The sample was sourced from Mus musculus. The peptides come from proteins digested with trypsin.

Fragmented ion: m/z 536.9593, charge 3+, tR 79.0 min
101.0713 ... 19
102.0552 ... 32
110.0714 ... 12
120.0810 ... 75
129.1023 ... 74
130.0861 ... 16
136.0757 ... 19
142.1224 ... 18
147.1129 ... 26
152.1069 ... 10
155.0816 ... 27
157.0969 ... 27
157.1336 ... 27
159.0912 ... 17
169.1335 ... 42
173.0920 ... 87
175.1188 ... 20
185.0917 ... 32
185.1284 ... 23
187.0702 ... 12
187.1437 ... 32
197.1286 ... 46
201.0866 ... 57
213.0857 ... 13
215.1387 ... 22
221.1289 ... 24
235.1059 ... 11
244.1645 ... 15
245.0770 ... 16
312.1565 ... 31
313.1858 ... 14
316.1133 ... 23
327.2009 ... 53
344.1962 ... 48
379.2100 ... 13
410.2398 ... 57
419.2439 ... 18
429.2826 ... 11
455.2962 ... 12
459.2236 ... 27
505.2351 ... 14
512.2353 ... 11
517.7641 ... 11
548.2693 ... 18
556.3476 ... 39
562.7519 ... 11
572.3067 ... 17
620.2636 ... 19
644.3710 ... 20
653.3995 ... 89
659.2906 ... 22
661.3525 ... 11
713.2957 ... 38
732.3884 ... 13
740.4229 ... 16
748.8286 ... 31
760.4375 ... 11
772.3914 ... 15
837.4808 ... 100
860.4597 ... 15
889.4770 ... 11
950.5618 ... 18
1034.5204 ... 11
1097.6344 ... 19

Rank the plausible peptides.
AEDPVFLPSPPSKPK
Assignment confidence: 99%
Could also be: none

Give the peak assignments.
- 102.0552: immonium E
- 120.0810: immonium F
- 129.1023: y1-H2O
- 130.0861: y1-NH3
- 147.1129: y1
- 157.0969: internal PS-CO
- 169.1335: internal PV-CO
- 173.0920: a2
- 185.0917: internal PS
- 197.1286: internal PV
- 201.0866: b2
- 213.0857: internal DP
- 244.1645: y2
- 245.0770: internal ED
- 312.1565: internal DPV
- 313.1858: internal PSK
- 316.1133: b3
- 327.2009: y6(2+)
- 344.1962: internal PVF
- 410.2398: y8-H2O(2+)
- 419.2439: y8(2+)
- 459.2236: internal DPVF
- 512.2353: b5
- 556.3476: y5
- 653.3995: y6
- 659.2906: b6
- 740.4229: y7
- 772.3914: b7
- 837.4808: y8
- 950.5618: y9
- 1097.6344: y10

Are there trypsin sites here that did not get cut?
It has none.

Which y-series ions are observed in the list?
y1, y2, y5, y6, y7, y8, y9 and y10.

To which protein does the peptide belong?
Titin (Ttn, A2ASS6), residues 27866 to 27880.